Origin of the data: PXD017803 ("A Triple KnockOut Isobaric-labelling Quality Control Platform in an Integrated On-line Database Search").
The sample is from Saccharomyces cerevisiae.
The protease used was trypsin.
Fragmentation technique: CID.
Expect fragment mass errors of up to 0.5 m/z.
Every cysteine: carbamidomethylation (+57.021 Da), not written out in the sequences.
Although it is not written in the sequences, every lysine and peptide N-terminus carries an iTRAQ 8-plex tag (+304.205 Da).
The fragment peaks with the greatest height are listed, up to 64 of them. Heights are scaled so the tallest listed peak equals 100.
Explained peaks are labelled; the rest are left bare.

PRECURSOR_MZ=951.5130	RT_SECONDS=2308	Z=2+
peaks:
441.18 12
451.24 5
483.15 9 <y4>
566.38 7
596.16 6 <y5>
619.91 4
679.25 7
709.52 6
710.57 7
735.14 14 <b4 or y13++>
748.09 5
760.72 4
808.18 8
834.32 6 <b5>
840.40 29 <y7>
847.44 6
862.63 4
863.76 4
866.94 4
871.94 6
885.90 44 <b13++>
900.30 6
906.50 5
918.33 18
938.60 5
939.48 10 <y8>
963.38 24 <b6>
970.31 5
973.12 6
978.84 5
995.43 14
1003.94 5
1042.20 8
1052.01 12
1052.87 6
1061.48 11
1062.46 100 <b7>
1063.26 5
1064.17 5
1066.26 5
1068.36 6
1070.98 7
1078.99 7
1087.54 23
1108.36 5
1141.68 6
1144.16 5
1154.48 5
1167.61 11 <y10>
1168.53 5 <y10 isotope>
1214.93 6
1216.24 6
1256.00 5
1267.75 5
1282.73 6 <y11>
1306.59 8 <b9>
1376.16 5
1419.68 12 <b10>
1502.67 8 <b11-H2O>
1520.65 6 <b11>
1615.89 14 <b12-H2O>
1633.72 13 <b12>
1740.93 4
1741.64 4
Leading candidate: EGEDVEVPFITIHL
Assignment confidence: 99%
Modifications: only the fixed ones
Formula: C80[13C]7H136N19[15N]O27
Monoisotopic mass: 1901.0089 Da
Explained intensity: 51%
Protein: Ubiquitin-activating enzyme E1 1 (UBA1, P22515)
Location: 1011-1024